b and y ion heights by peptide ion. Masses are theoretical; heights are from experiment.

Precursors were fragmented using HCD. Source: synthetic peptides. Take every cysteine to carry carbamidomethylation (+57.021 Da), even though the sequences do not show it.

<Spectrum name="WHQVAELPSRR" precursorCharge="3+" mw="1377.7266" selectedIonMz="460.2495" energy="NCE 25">
<Mz>175.119 258.156 314.698 324.146 414.738 452.204 464.272 515.305 528.301 596.831 751.352</Mz>
<ab>0.03 0.05 0.29 0.31 0.05 0.05 0.18 0.05 1.00 0.32 0.06</ab>
<ion>"y_1" "y_4++" "y_5++" "b_2" "y_7++" "b_3" "y_8++" "y_4" "y_9++" "y_10++" "b_6"</ion>
</Spectrum>

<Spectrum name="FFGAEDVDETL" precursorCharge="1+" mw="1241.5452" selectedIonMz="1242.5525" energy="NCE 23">
<Mz>352.166 423.203 552.245 667.272 691.314 766.341 820.357 881.368 948.416 1010.410 1111.458</Mz>
<ab>0.05 0.09 0.24 0.47 0.07 0.96 0.12 0.72 0.26 1.00 0.82</ab>
<ion>"b_3" "b_4" "b_5" "b_6" "y_6" "b_7" "y_7" "b_8" "y_9" "b_9" "b_10"</ion>
</Spectrum>

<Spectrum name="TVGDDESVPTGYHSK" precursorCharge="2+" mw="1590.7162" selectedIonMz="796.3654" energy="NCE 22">
<Mz>201.123 371.204 488.199 696.307 704.273 789.389 803.342 888.457 975.489 1104.532 1219.559 1391.607</Mz>
<ab>0.14 0.09 0.05 0.41 0.05 1.00 0.14 0.09 0.14 0.09 0.05 0.23</ab>
<ion>"b_2" "y_3" "b_5" "y_13++" "b_7" "y_7" "b_8" "y_8" "y_9" "y_10" "y_11" "y_13"</ion>
</Spectrum>